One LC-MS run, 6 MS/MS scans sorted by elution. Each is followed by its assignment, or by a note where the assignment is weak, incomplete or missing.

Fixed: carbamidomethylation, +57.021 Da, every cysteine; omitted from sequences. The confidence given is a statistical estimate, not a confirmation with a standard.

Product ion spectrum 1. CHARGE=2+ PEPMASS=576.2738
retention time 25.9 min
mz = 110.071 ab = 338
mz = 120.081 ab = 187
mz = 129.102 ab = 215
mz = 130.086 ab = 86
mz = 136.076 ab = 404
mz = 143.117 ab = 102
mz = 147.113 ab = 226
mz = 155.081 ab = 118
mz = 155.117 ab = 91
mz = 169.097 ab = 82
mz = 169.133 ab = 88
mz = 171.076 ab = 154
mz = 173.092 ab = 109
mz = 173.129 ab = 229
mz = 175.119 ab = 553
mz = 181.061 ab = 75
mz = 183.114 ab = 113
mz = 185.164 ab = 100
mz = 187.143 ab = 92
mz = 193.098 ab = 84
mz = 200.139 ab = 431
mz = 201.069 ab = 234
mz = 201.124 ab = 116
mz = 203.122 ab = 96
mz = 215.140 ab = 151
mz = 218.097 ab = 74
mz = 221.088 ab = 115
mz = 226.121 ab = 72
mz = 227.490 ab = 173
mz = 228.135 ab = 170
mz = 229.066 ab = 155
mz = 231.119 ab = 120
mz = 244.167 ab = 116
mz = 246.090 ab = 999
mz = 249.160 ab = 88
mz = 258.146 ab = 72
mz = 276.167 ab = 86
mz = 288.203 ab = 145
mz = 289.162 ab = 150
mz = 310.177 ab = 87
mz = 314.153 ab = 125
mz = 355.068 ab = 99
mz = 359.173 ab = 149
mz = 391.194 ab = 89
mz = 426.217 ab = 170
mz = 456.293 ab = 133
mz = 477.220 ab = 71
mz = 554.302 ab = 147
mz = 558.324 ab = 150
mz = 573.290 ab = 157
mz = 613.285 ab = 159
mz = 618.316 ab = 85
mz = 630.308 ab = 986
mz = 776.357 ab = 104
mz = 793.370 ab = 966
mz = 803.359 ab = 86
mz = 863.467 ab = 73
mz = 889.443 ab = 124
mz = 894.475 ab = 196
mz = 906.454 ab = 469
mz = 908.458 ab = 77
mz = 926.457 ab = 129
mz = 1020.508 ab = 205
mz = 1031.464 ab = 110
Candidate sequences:
1) MNLYGFHNR (confidence 99%)
From protein: Tenascin-X (TN-X, O18977) | Stretches of unproven order: none
Identified fragments:
mz = 110.071 ab = 338 annotation = imm. H
mz = 120.081 ab = 187 annotation = imm. F
mz = 129.102 ab = 215 annotation = ?
mz = 130.086 ab = 86 annotation = ?
mz = 136.076 ab = 404 annotation = imm. Y
mz = 143.117 ab = 102 annotation = ?
mz = 147.113 ab = 226 annotation = ?
mz = 155.081 ab = 118 annotation = ?
mz = 155.117 ab = 91 annotation = ?
mz = 169.097 ab = 82 annotation = ?
mz = 169.133 ab = 88 annotation = ?
mz = 171.076 ab = 154 annotation = ?
mz = 173.092 ab = 109 annotation = ?
mz = 173.129 ab = 229 annotation = ?
mz = 175.119 ab = 553 annotation = y1
mz = 181.061 ab = 75 annotation = ?
mz = 183.114 ab = 113 annotation = ?
mz = 185.164 ab = 100 annotation = ?
mz = 187.143 ab = 92 annotation = ?
mz = 193.098 ab = 84 annotation = ?
mz = 200.139 ab = 431 annotation = int. NL-CO
mz = 201.069 ab = 234 annotation = ?
mz = 201.124 ab = 116 annotation = ?
mz = 203.122 ab = 96 annotation = ?
mz = 215.140 ab = 151 annotation = ?
mz = 218.097 ab = 74 annotation = a2
mz = 221.088 ab = 115 annotation = ?
mz = 226.121 ab = 72 annotation = ?
mz = 227.490 ab = 173 annotation = ?
mz = 228.135 ab = 170 annotation = int. NL
mz = 229.066 ab = 155 annotation = b2-NH3
mz = 231.119 ab = 120 annotation = ?
mz = 244.167 ab = 116 annotation = ?
mz = 246.090 ab = 999 annotation = b2
mz = 249.160 ab = 88 annotation = ?
mz = 258.146 ab = 72 annotation = ?
mz = 276.167 ab = 86 annotation = ?
mz = 288.203 ab = 145 annotation = ?
mz = 289.162 ab = 150 annotation = y2
mz = 310.177 ab = 87 annotation = ?
mz = 314.153 ab = 125 annotation = ?
mz = 355.068 ab = 99 annotation = ?
mz = 359.173 ab = 149 annotation = b3
mz = 391.194 ab = 89 annotation = int. NLY
mz = 426.217 ab = 170 annotation = y3
mz = 456.293 ab = 133 annotation = ?
mz = 477.220 ab = 71 annotation = ?
mz = 554.302 ab = 147 annotation = ?
mz = 558.324 ab = 150 annotation = ?
mz = 573.290 ab = 157 annotation = y4
mz = 613.285 ab = 159 annotation = y5-NH3
mz = 618.316 ab = 85 annotation = ?
mz = 630.308 ab = 986 annotation = y5
mz = 776.357 ab = 104 annotation = ?
mz = 793.370 ab = 966 annotation = y6
mz = 803.359 ab = 86 annotation = ?
mz = 863.467 ab = 73 annotation = ?
mz = 889.443 ab = 124 annotation = ?
mz = 894.475 ab = 196 annotation = ?
mz = 906.454 ab = 469 annotation = y7
mz = 908.458 ab = 77 annotation = ?
mz = 926.457 ab = 129 annotation = ?
mz = 1020.508 ab = 205 annotation = y8
mz = 1031.464 ab = 110 annotation = ?

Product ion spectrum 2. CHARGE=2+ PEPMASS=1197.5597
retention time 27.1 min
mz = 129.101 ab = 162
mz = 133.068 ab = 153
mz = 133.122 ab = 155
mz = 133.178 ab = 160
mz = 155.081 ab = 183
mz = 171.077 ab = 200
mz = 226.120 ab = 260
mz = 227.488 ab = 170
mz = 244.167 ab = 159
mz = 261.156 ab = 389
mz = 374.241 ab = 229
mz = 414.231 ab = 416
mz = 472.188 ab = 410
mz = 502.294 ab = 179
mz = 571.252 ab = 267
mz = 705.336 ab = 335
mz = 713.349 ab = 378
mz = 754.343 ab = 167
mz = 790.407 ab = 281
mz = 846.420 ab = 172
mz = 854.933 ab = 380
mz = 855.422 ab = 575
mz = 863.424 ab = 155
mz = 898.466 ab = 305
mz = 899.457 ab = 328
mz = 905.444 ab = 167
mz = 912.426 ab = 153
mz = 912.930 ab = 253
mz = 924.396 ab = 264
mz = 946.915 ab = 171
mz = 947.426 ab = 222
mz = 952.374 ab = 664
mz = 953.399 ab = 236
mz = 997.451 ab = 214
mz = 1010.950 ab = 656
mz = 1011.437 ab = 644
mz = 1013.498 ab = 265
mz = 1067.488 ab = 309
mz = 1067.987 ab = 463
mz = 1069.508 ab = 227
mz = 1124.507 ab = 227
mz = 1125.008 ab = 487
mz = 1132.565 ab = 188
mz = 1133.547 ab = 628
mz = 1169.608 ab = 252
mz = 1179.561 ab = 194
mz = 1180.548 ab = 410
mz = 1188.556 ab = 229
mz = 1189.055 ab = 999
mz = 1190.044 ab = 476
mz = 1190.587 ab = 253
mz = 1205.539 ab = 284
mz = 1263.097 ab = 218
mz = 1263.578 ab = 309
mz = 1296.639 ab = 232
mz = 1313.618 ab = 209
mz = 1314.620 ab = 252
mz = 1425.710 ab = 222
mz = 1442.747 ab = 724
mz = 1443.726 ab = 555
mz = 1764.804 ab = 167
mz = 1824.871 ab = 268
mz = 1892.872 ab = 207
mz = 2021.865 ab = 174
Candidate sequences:
1) [Gln->pyro-Glu]-QTMQVDEHPRPQTTMEQLNK (confidence 99%)
From protein: 3-ketoacyl-CoA thiolase, mitochondrial (ACAA2, Q3T0R7) | Stretches of unproven order: Q1-Q4, P9-R10, P11-T13, T14-E16
Identified fragments:
mz = 129.101 ab = 162 annotation = y1-H2O
mz = 133.068 ab = 153 annotation = ?
mz = 133.122 ab = 155 annotation = ?
mz = 133.178 ab = 160 annotation = ?
mz = 155.081 ab = 183 annotation = ?
mz = 171.077 ab = 200 annotation = ?
mz = 226.120 ab = 260 annotation = int. PQ
mz = 227.488 ab = 170 annotation = ?
mz = 244.167 ab = 159 annotation = ?
mz = 261.156 ab = 389 annotation = y2
mz = 374.241 ab = 229 annotation = y3
mz = 414.231 ab = 416 annotation = ?
mz = 472.188 ab = 410 annotation = b4
mz = 502.294 ab = 179 annotation = y4
mz = 571.252 ab = 267 annotation = b5
mz = 705.336 ab = 335 annotation = ?
mz = 713.349 ab = 378 annotation = y12-NH3++
mz = 754.343 ab = 167 annotation = ?
mz = 790.407 ab = 281 annotation = y13++
mz = 846.420 ab = 172 annotation = y14-NH3++
mz = 854.933 ab = 380 annotation = y14++
mz = 855.422 ab = 575 annotation = ?
mz = 863.424 ab = 155 annotation = y7
mz = 898.466 ab = 305 annotation = ?
mz = 899.457 ab = 328 annotation = ?
mz = 905.444 ab = 167 annotation = ?
mz = 912.426 ab = 153 annotation = y15++
mz = 912.930 ab = 253 annotation = y15++ iso1
mz = 924.396 ab = 264 annotation = ?
mz = 946.915 ab = 171 annotation = b16++
mz = 947.426 ab = 222 annotation = ?
mz = 952.374 ab = 664 annotation = b8
mz = 953.399 ab = 236 annotation = ?
mz = 997.451 ab = 214 annotation = ?
mz = 1010.950 ab = 656 annotation = b17++
mz = 1011.437 ab = 644 annotation = ?
mz = 1013.498 ab = 265 annotation = ?
mz = 1067.488 ab = 309 annotation = b18++
mz = 1067.987 ab = 463 annotation = b18++ iso1
mz = 1069.508 ab = 227 annotation = ?
mz = 1124.507 ab = 227 annotation = b19++
mz = 1125.008 ab = 487 annotation = b19++ iso1
mz = 1132.565 ab = 188 annotation = ?
mz = 1133.547 ab = 628 annotation = y19-NH3++
mz = 1169.608 ab = 252 annotation = ?
mz = 1179.561 ab = 194 annotation = ?
mz = 1180.548 ab = 410 annotation = ?
mz = 1188.556 ab = 229 annotation = precursor-H2O++
mz = 1189.055 ab = 999 annotation = precursor-NH3++
mz = 1190.044 ab = 476 annotation = ?
mz = 1190.587 ab = 253 annotation = ?
mz = 1205.539 ab = 284 annotation = b10
mz = 1263.097 ab = 218 annotation = ?
mz = 1263.578 ab = 309 annotation = ?
mz = 1296.639 ab = 232 annotation = ?
mz = 1313.618 ab = 209 annotation = ?
mz = 1314.620 ab = 252 annotation = ?
mz = 1425.710 ab = 222 annotation = y12-NH3
mz = 1442.747 ab = 724 annotation = y12
mz = 1443.726 ab = 555 annotation = ?
mz = 1764.804 ab = 167 annotation = ?
mz = 1824.871 ab = 268 annotation = ?
mz = 1892.872 ab = 207 annotation = ?
mz = 2021.865 ab = 174 annotation = ?

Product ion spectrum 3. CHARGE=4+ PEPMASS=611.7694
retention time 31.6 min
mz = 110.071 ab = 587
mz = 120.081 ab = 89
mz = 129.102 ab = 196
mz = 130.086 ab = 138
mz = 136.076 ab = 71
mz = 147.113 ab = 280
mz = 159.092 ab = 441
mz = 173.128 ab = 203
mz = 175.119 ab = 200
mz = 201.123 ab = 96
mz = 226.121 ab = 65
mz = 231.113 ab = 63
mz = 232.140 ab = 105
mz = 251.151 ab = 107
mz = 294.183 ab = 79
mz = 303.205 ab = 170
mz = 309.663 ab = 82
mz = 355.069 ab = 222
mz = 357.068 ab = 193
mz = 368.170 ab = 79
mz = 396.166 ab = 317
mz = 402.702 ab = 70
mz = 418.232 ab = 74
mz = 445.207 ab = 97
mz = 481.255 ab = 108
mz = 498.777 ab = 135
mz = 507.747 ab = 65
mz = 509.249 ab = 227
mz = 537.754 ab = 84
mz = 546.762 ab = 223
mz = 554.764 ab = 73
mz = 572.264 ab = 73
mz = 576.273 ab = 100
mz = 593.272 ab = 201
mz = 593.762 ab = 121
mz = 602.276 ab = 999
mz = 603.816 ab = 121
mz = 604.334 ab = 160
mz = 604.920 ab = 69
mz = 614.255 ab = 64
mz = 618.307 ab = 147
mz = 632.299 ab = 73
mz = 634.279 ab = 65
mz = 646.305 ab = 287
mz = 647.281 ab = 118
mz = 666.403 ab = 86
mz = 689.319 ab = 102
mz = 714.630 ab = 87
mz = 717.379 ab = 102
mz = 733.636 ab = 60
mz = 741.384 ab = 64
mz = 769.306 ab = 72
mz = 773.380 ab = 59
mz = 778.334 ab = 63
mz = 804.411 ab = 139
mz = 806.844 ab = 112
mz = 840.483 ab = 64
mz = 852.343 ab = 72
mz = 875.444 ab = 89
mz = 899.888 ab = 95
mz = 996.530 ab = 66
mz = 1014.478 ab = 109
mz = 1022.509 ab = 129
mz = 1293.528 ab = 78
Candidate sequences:
1) [Gln->pyro-Glu]-QFHLHWGSSDDHGSEHSVDGVK (confidence 99%)
From protein: Carbonic anhydrase 3 (CA3, Q3SZX4) | Stretches of unproven order: Q1-H3, S8-D11, G13-E15, S17-V18
Identified fragments:
mz = 110.071 ab = 587 annotation = imm. H
mz = 120.081 ab = 89 annotation = imm. F
mz = 129.102 ab = 196 annotation = y1-H2O
mz = 130.086 ab = 138 annotation = y1-NH3
mz = 136.076 ab = 71 annotation = ?
mz = 147.113 ab = 280 annotation = y1
mz = 159.092 ab = 441 annotation = imm. W
mz = 173.128 ab = 203 annotation = ?
mz = 175.119 ab = 200 annotation = ?
mz = 201.123 ab = 96 annotation = ?
mz = 226.121 ab = 65 annotation = ?
mz = 231.113 ab = 63 annotation = a2
mz = 232.140 ab = 105 annotation = ?
mz = 251.151 ab = 107 annotation = int. HL
mz = 294.183 ab = 79 annotation = ?
mz = 303.205 ab = 170 annotation = y3
mz = 309.663 ab = 82 annotation = ?
mz = 355.069 ab = 222 annotation = ?
mz = 357.068 ab = 193 annotation = ?
mz = 368.170 ab = 79 annotation = a3
mz = 396.166 ab = 317 annotation = b3
mz = 402.702 ab = 70 annotation = ?
mz = 418.232 ab = 74 annotation = y4
mz = 445.207 ab = 97 annotation = b7++
mz = 481.255 ab = 108 annotation = a4
mz = 498.777 ab = 135 annotation = ?
mz = 507.747 ab = 65 annotation = y10++
mz = 509.249 ab = 227 annotation = b4
mz = 537.754 ab = 84 annotation = ?
mz = 546.762 ab = 223 annotation = ?
mz = 554.764 ab = 73 annotation = ?
mz = 572.264 ab = 73 annotation = ?
mz = 576.273 ab = 100 annotation = y11++
mz = 593.272 ab = 201 annotation = ?
mz = 593.762 ab = 121 annotation = ?
mz = 602.276 ab = 999 annotation = ?
mz = 603.816 ab = 121 annotation = ?
mz = 604.334 ab = 160 annotation = y6
mz = 604.920 ab = 69 annotation = ?
mz = 614.255 ab = 64 annotation = b16+++
mz = 618.307 ab = 147 annotation = ?
mz = 632.299 ab = 73 annotation = ?
mz = 634.279 ab = 65 annotation = ?
mz = 646.305 ab = 287 annotation = b5
mz = 647.281 ab = 118 annotation = ?
mz = 666.403 ab = 86 annotation = ?
mz = 689.319 ab = 102 annotation = ?
mz = 714.630 ab = 87 annotation = b19+++
mz = 717.379 ab = 102 annotation = ?
mz = 733.636 ab = 60 annotation = b20+++
mz = 741.384 ab = 64 annotation = y7
mz = 769.306 ab = 72 annotation = ?
mz = 773.380 ab = 59 annotation = ?
mz = 778.334 ab = 63 annotation = y15++
mz = 804.411 ab = 139 annotation = ?
mz = 806.844 ab = 112 annotation = y16++
mz = 840.483 ab = 64 annotation = ?
mz = 852.343 ab = 72 annotation = b15++
mz = 875.444 ab = 89 annotation = ?
mz = 899.888 ab = 95 annotation = y17++
mz = 996.530 ab = 66 annotation = ?
mz = 1014.478 ab = 109 annotation = y10
mz = 1022.509 ab = 129 annotation = ?
mz = 1293.528 ab = 78 annotation = b11

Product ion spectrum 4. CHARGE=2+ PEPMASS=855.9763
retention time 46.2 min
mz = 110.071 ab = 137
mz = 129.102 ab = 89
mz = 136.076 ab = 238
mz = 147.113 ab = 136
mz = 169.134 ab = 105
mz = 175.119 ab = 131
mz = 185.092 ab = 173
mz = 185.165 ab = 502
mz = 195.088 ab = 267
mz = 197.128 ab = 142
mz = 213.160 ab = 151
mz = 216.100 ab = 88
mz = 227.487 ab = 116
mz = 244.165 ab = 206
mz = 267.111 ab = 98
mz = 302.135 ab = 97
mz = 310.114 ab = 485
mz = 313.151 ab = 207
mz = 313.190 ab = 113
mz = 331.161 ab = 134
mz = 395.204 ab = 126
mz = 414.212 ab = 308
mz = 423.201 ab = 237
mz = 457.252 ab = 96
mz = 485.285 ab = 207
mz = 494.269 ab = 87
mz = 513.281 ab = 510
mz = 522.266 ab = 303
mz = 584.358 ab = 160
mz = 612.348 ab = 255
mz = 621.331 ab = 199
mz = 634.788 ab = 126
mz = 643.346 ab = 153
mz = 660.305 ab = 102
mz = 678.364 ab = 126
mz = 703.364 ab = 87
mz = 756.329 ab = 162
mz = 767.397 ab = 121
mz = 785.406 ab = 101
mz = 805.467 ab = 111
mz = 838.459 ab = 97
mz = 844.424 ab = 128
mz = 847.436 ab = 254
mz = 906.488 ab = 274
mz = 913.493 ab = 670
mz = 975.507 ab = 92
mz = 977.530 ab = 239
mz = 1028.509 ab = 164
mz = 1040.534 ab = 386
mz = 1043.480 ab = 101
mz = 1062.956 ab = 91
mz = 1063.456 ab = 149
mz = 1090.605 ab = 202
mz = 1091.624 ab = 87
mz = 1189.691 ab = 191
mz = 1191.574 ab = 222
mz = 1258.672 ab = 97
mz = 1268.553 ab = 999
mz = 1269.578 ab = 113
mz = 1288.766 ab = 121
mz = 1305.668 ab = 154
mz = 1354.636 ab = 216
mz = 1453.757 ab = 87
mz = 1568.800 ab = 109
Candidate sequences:
1) GHDIVVLAPDASIYIK (confidence 99%)
From protein: UDP-glucuronosyltransferase (UGT1A1, A7YWD3) | Stretches of unproven order: G1-H2, P9-I15
Identified fragments:
mz = 110.071 ab = 137 annotation = imm. H
mz = 129.102 ab = 89 annotation = y1-H2O
mz = 136.076 ab = 238 annotation = imm. Y
mz = 147.113 ab = 136 annotation = y1
mz = 169.134 ab = 105 annotation = ?
mz = 175.119 ab = 131 annotation = ?
mz = 185.092 ab = 173 annotation = ?
mz = 185.165 ab = 502 annotation = ?
mz = 195.088 ab = 267 annotation = b2
mz = 197.128 ab = 142 annotation = ?
mz = 213.160 ab = 151 annotation = ?
mz = 216.100 ab = 88 annotation = ?
mz = 227.487 ab = 116 annotation = ?
mz = 244.165 ab = 206 annotation = ?
mz = 267.111 ab = 98 annotation = ?
mz = 302.135 ab = 97 annotation = ?
mz = 310.114 ab = 485 annotation = b3
mz = 313.151 ab = 207 annotation = ?
mz = 313.190 ab = 113 annotation = ?
mz = 331.161 ab = 134 annotation = ?
mz = 395.204 ab = 126 annotation = a4
mz = 414.212 ab = 308 annotation = ?
mz = 423.201 ab = 237 annotation = b4
mz = 457.252 ab = 96 annotation = ?
mz = 485.285 ab = 207 annotation = ?
mz = 494.269 ab = 87 annotation = a5
mz = 513.281 ab = 510 annotation = ?
mz = 522.266 ab = 303 annotation = b5
mz = 584.358 ab = 160 annotation = ?
mz = 612.348 ab = 255 annotation = ?
mz = 621.331 ab = 199 annotation = b6
mz = 634.788 ab = 126 annotation = ?
mz = 643.346 ab = 153 annotation = ?
mz = 660.305 ab = 102 annotation = ?
mz = 678.364 ab = 126 annotation = ?
mz = 703.364 ab = 87 annotation = ?
mz = 756.329 ab = 162 annotation = ?
mz = 767.397 ab = 121 annotation = ?
mz = 785.406 ab = 101 annotation = ?
mz = 805.467 ab = 111 annotation = b8
mz = 838.459 ab = 97 annotation = ?
mz = 844.424 ab = 128 annotation = ?
mz = 847.436 ab = 254 annotation = ?
mz = 906.488 ab = 274 annotation = y8
mz = 913.493 ab = 670 annotation = ?
mz = 975.507 ab = 92 annotation = ?
mz = 977.530 ab = 239 annotation = y9
mz = 1028.509 ab = 164 annotation = ?
mz = 1040.534 ab = 386 annotation = ?
mz = 1043.480 ab = 101 annotation = ?
mz = 1062.956 ab = 91 annotation = ?
mz = 1063.456 ab = 149 annotation = ?
mz = 1090.605 ab = 202 annotation = y10
mz = 1091.624 ab = 87 annotation = ?
mz = 1189.691 ab = 191 annotation = y11
mz = 1191.574 ab = 222 annotation = ?
mz = 1258.672 ab = 97 annotation = ?
mz = 1268.553 ab = 999 annotation = ?
mz = 1269.578 ab = 113 annotation = ?
mz = 1288.766 ab = 121 annotation = y12
mz = 1305.668 ab = 154 annotation = ?
mz = 1354.636 ab = 216 annotation = ?
mz = 1453.757 ab = 87 annotation = ?
mz = 1568.800 ab = 109 annotation = ?

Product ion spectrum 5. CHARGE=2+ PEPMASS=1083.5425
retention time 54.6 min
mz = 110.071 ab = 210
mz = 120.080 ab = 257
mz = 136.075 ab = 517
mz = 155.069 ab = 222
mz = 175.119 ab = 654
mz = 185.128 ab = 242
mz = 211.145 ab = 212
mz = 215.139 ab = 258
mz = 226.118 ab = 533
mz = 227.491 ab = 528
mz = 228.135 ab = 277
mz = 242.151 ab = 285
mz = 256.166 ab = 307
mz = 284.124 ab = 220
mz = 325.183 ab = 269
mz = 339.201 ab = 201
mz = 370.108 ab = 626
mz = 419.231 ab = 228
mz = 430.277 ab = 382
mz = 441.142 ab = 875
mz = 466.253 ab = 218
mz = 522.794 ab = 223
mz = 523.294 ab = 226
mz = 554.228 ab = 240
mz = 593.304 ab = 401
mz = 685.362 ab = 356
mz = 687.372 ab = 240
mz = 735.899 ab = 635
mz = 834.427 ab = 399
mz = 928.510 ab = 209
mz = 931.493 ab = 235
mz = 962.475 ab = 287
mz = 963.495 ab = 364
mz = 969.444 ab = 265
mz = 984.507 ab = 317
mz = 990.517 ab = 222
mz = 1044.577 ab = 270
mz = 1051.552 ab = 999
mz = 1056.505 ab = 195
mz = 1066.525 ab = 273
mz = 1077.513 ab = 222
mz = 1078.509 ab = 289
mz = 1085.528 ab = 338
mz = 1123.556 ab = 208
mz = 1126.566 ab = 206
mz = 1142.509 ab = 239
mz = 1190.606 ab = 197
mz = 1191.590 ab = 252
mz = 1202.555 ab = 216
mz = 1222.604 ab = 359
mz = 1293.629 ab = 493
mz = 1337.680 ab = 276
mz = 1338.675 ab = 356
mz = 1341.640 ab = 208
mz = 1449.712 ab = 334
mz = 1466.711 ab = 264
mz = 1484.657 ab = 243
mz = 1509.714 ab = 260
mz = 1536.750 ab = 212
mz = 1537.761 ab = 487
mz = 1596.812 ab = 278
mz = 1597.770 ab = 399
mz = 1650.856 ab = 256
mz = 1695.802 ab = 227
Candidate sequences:
1) INASMLAQFIDQPVCFVGR (confidence 90%)
From protein: Replication protein A 14 kDa subunit (RPA3, Q3SZ11) | Stretches of unproven order: I1-N2, A3-L6, A7-Q8, P13-G18
Identified fragments:
mz = 110.071 ab = 210 annotation = ?
mz = 120.080 ab = 257 annotation = imm. F
mz = 136.075 ab = 517 annotation = ?
mz = 155.069 ab = 222 annotation = ?
mz = 175.119 ab = 654 annotation = y1
mz = 185.128 ab = 242 annotation = ?
mz = 211.145 ab = 212 annotation = ?
mz = 215.139 ab = 258 annotation = ?
mz = 226.118 ab = 533 annotation = ?
mz = 227.491 ab = 528 annotation = ?
mz = 228.135 ab = 277 annotation = b2
mz = 242.151 ab = 285 annotation = ?
mz = 256.166 ab = 307 annotation = ?
mz = 284.124 ab = 220 annotation = ?
mz = 325.183 ab = 269 annotation = ?
mz = 339.201 ab = 201 annotation = ?
mz = 370.108 ab = 626 annotation = ?
mz = 419.231 ab = 228 annotation = ?
mz = 430.277 ab = 382 annotation = ?
mz = 441.142 ab = 875 annotation = ?
mz = 466.253 ab = 218 annotation = ?
mz = 522.794 ab = 223 annotation = ?
mz = 523.294 ab = 226 annotation = ?
mz = 554.228 ab = 240 annotation = ?
mz = 593.304 ab = 401 annotation = ?
mz = 685.362 ab = 356 annotation = ?
mz = 687.372 ab = 240 annotation = ?
mz = 735.899 ab = 635 annotation = ?
mz = 834.427 ab = 399 annotation = y7
mz = 928.510 ab = 209 annotation = ?
mz = 931.493 ab = 235 annotation = ?
mz = 962.475 ab = 287 annotation = y8
mz = 963.495 ab = 364 annotation = ?
mz = 969.444 ab = 265 annotation = ?
mz = 984.507 ab = 317 annotation = ?
mz = 990.517 ab = 222 annotation = ?
mz = 1044.577 ab = 270 annotation = ?
mz = 1051.552 ab = 999 annotation = ?
mz = 1056.505 ab = 195 annotation = ?
mz = 1066.525 ab = 273 annotation = ?
mz = 1077.513 ab = 222 annotation = y9
mz = 1078.509 ab = 289 annotation = y9 iso1
mz = 1085.528 ab = 338 annotation = ?
mz = 1123.556 ab = 208 annotation = ?
mz = 1126.566 ab = 206 annotation = ?
mz = 1142.509 ab = 239 annotation = ?
mz = 1190.606 ab = 197 annotation = y10
mz = 1191.590 ab = 252 annotation = ?
mz = 1202.555 ab = 216 annotation = ?
mz = 1222.604 ab = 359 annotation = ?
mz = 1293.629 ab = 493 annotation = ?
mz = 1337.680 ab = 276 annotation = y11
mz = 1338.675 ab = 356 annotation = y11 iso1
mz = 1341.640 ab = 208 annotation = ?
mz = 1449.712 ab = 334 annotation = ?
mz = 1466.711 ab = 264 annotation = ?
mz = 1484.657 ab = 243 annotation = ?
mz = 1509.714 ab = 260 annotation = ?
mz = 1536.750 ab = 212 annotation = y13
mz = 1537.761 ab = 487 annotation = ?
mz = 1596.812 ab = 278 annotation = ?
mz = 1597.770 ab = 399 annotation = ?
mz = 1650.856 ab = 256 annotation = ?
mz = 1695.802 ab = 227 annotation = ?
Probably mixed in: IQDHVPQLLLLLTAGQSEDSYLQAANALAR, charge 3, m/z 1083.58; its peaks: b2 242.151, y4 430.277, b5 593.304, b8 931.493, b9 1044.577

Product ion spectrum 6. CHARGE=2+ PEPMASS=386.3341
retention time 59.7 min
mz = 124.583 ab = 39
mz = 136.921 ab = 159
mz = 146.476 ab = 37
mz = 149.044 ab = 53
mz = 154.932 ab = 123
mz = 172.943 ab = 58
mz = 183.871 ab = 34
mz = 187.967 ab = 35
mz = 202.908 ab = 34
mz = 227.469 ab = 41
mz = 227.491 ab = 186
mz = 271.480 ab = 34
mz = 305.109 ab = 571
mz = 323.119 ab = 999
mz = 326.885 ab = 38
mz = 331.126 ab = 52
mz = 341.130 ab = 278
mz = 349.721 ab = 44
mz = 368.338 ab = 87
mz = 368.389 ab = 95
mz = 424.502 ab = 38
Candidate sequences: no peptide assigned

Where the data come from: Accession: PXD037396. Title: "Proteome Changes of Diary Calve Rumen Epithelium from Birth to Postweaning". This one is from Bos taurus. Sample details: strain: Holstein; material: rumen epithelium. Proteins were digested with trypsin. Fragment spectra were generated by HCD and measured on Q Exactive HF.